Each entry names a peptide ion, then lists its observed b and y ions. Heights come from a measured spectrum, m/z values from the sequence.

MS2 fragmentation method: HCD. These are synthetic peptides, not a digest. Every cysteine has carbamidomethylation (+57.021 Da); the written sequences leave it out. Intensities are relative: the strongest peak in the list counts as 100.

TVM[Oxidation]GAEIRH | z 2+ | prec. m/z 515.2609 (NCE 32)
156.077	17	y_1
201.123	37	b_2
312.178	11	y_2
348.159	5	b_3
415.203	66	y_7++
425.262	21	y_3
464.737	12	y_8++
554.305	24	y_4
625.342	15	y_5
682.363	100	y_6
829.398	95	y_7

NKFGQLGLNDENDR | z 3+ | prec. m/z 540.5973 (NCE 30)
175.119	17	y_1
288.150	2	b_5++
290.146	4	y_2
324.633	2	y_5++
344.692	3	b_6++
373.203	4	b_7++
381.654	5	y_6++
390.214	8	b_3
404.189	18	y_3
438.196	3	y_7++
447.235	4	b_4
523.249	2	y_9++
533.231	36	y_4
544.280	1	b_10++
575.294	44	b_5
648.258	48	y_5
688.378	12	b_6
745.399	72	b_7
762.301	100	y_6
875.385	15	y_7
932.407	16	y_8
1045.491	2	y_9

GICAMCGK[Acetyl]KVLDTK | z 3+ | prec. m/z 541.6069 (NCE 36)
147.113	29	y_1
171.113	19	b_2
248.160	100	y_2
331.143	9	b_3
363.187	16	y_3
465.785	5	y_8++
476.271	16	y_4
545.800	24	y_9++
575.340	17	y_5
611.320	26	y_10++
646.839	22	y_11++
703.435	16	y_6
726.854	24	y_12++
750.273	9	b_7
873.540	2	y_7
930.562	20	y_8
1090.593	31	y_9
1221.633	11	y_10

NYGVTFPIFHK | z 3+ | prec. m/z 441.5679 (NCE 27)
147.113	6	y_1
216.124	1	y_3++
278.114	12	b_2
284.172	16	y_2
321.192	42	y_5++
335.135	6	b_3
394.726	10	y_6++
431.240	31	y_3
434.203	4	b_4
445.250	13	y_7++
494.784	5	y_8++
523.295	9	y_9++
535.251	5	b_5
544.324	16	y_4
604.827	1	y_10++
641.377	100	y_5
682.320	2	b_6
788.445	14	y_6
889.493	18	y_7

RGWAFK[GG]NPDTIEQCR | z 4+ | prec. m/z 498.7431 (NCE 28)
175.119	9	y_1
296.629	3	y_4++
335.150	10	y_2
353.171	3	y_5++
396.197	1	b_9+++
400.209	4	b_3
429.879	5	b_10+++
430.730	7	b_6++
463.208	37	y_3
471.246	39	b_4
487.751	8	b_7++
509.735	7	y_8++
536.278	2	b_8++
592.251	100	y_4
593.791	11	b_9++
618.315	21	b_5
644.315	38	b_10++
687.825	4	y_10++
700.857	4	b_11++
705.335	14	y_5
806.383	11	y_6
829.408	2	b_13++
860.453	7	b_6
921.409	2	y_7
974.495	8	b_7
1018.462	5	y_8

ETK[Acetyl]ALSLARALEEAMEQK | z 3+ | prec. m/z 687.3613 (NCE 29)
147.113	8	y_1
231.098	6	b_2
275.171	11	y_2
401.203	5	b_3
404.214	5	y_3
472.240	2	b_4
535.254	5	y_4
602.803	2	y_10++
606.292	9	y_5
638.322	15	y_11++
694.864	23	y_12++
735.334	6	y_6
738.380	100	y_13++
794.922	81	y_14++
830.440	99	y_15++
864.377	12	y_7
915.493	23	y_16++

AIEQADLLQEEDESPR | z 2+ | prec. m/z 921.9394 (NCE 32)
175.119	7	y_1
185.128	35	b_2
272.172	26	y_2
314.171	16	b_3
359.204	36	y_3
442.230	14	b_4
488.246	41	y_4
513.267	11	b_5
603.273	26	y_5
628.294	23	b_6
732.316	33	y_6
741.378	18	b_7
765.358	1	y_13++
854.462	6	b_8
861.358	57	y_7
982.520	2	b_9
989.417	96	y_8
1102.501	100	y_9
1215.585	44	y_10
1330.612	70	y_11
1401.649	57	y_12
1529.708	13	y_13
1658.750	10	y_14

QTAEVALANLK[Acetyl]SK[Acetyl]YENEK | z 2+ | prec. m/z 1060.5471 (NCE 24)
147.113	5	y_1
230.114	17	b_2
276.155	6	y_2
301.151	5	b_3
390.198	25	y_3
430.193	28	b_4
519.241	35	y_4
529.262	36	b_5
600.299	28	b_6
682.304	48	y_5
713.383	25	b_7
784.420	24	b_8
852.410	23	y_6
898.463	13	b_9
939.442	87	y_7
1011.547	20	b_10
1109.547	62	y_8
1181.652	12	b_11
1222.631	19	y_9
1336.674	83	y_10
1407.711	100	y_11
1520.796	46	y_12
1591.833	50	y_13
1690.901	6	y_14

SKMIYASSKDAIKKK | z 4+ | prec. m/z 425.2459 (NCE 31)
147.113	58	y_1
216.134	47	b_2
275.208	22	y_2
294.216	7	y_5++
335.541	9	y_9+++
347.175	27	b_3
359.221	5	y_10+++
403.303	16	y_3
413.575	9	y_11+++
415.777	9	y_7++
451.270	5	y_12+++
459.293	25	y_8++
460.259	55	b_4
494.950	4	y_13+++
502.809	100	y_9++
538.327	93	y_10++
587.424	5	y_5
619.859	76	y_11++
623.322	18	b_5
676.401	16	y_12++
702.451	16	y_6
830.546	5	y_7
1004.610	4	y_9

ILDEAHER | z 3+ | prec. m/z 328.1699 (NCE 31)
175.119	59	y_1
221.114	49	y_3++
256.632	28	y_4++
304.162	45	y_2
321.154	5	y_5++
378.667	19	y_6++
441.220	62	y_3
512.258	100	y_4
641.300	58	y_5
756.327	91	y_6

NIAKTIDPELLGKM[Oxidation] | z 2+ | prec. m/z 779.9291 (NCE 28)
166.053	52	y_1
228.134	52	b_2
294.148	19	y_2
299.171	30	b_3
351.170	52	y_3
427.266	7	b_4
464.254	22	y_4
528.314	15	b_5
548.306	7	b_10++
577.338	11	y_5
630.847	19	y_11++
641.398	7	b_6
666.366	52	y_12++
756.425	81	b_7
803.433	100	y_7
918.460	26	y_8
982.520	11	b_9
1031.544	22	y_9
1095.604	19	b_10
1132.592	48	y_10
1208.688	26	b_11
1260.687	19	y_11
1265.710	11	b_12
1331.724	19	y_12

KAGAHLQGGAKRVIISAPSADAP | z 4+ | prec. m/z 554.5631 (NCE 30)
116.071	100	y_1
187.108	17	y_2
353.703	2	b_7++
463.281	1	b_14+++
465.257	1	b_5
500.976	3	b_15+++
529.986	3	b_16+++
553.665	33	b_17+++
578.341	2	b_6
586.016	14	b_18+++
615.027	23	b_19+++
637.876	3	b_13++
638.706	9	b_20+++
677.048	98	b_21+++
694.418	6	b_14++
700.727	12	b_22+++
750.960	9	b_15++
794.476	7	b_16++
829.994	77	b_17++
922.037	7	b_19++
957.555	2	b_20++
1015.069	19	b_21++